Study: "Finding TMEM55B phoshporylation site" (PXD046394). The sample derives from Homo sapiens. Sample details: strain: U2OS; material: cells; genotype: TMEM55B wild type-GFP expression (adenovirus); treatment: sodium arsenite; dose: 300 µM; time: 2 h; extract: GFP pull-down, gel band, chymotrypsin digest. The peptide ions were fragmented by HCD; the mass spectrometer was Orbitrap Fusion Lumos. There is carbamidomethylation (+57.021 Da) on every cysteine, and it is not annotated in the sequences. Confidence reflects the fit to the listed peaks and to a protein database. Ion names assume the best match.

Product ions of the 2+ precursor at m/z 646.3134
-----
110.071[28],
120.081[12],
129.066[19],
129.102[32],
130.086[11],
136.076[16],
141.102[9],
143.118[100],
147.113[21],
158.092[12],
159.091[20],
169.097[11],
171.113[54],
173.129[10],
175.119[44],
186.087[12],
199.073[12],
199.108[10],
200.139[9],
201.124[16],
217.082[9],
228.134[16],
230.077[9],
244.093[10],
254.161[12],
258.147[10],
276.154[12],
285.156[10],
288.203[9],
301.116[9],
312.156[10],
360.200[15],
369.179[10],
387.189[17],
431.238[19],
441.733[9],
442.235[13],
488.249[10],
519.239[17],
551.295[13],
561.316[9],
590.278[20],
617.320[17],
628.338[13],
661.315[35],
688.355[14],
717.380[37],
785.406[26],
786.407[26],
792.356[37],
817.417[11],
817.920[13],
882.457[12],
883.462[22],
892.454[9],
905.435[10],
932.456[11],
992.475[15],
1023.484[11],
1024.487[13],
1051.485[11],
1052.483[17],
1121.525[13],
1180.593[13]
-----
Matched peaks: 147.113 (y1 +K); 276.154 (y2 +E); 519.239 (y4 +NE); 590.278 (y5 +A); 661.315 (y6 +A); 792.356 (y7 +M); 905.435 (y8 +L); 992.475 (y9 +S); 1121.525 (y10 +E); 171.113 (b2 +AV); 387.189 (b4 +ES); 129.102 (y1-H2O); 130.086 (y1-NH3); 258.147 (y2-H2O); 369.179 (b4-H2O); 143.118 (a2)
Proposed peptide: AVESLMAANEEK
Confidence in the match: 0.99
Also possible: none found
Error: -0.2 ppm | Matched intensity: 37% | Protein: Liprin-beta-1 (PPFIBP1, Q86W92) | Protein positions: 311-322 | Neutral mass: 1290.612 Da